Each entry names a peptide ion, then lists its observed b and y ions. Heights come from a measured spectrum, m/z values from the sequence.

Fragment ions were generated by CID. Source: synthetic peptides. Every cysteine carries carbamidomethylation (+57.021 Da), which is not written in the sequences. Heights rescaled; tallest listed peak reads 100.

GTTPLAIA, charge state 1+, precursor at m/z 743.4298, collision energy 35
260.12 1 b3
357.18 3 b4
470.26 4 b5
484.31 51 y5
541.30 25 b6
585.36 5 y6
654.38 100 b7
686.41 1 y7

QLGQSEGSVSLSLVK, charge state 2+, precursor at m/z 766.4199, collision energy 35
242.15 7 b2
246.18 17 y2
299.17 10 b3
359.27 17 y3
416.76 7 y8^2+
427.23 13 b4
445.27 13 y9^2+
446.30 40 y4
509.79 7 y10^2+
514.26 7 b5
553.31 7 y11^2+
559.38 20 y5
617.34 7 y12^2+
643.30 13 b6
645.85 13 y13^2+
646.41 67 y6
700.33 7 b7
702.39 97 y14^2+
745.48 33 y7
787.36 7 b8
832.51 17 y8
886.43 17 b9
889.54 100 y9
973.46 13 b10
1018.58 40 y10
1086.54 10 b11
1105.61 70 y11
1173.57 13 b12
1233.67 7 y12
1286.66 7 b13
1290.69 33 y13
1385.73 17 b14
1403.77 3 y14

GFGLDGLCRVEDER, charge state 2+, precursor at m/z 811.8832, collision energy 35
304.16 78 y2
419.19 4 y3
548.23 2 y4
567.27 77 y9^2+
647.30 3 y5
709.84 3 y12^2+
803.40 14 y6
976.47 2 b9
1075.54 2 b10
1204.58 7 b11
1319.60 100 b12
1448.65 5 b13

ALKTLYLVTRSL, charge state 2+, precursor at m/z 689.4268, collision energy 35
219.13 1 y2
313.22 5 b3
375.24 9 y3
402.25 1 b7^2+
414.27 10 b4
426.25 1 y7^2+
476.28 26 y4
482.79 2 y8^2+
502.31 3 b9^2+
527.36 21 b5
533.32 4 y9^2+
575.35 43 y5
580.36 100 b10^2+
597.37 41 y10^2+
623.88 49 b11^2+
653.91 12 y11^2+
803.50 18 b7
851.50 53 y7
902.57 20 b8
964.58 28 y8
1003.62 10 b9
1065.63 44 y9
1159.72 4 b10
1193.73 4 y10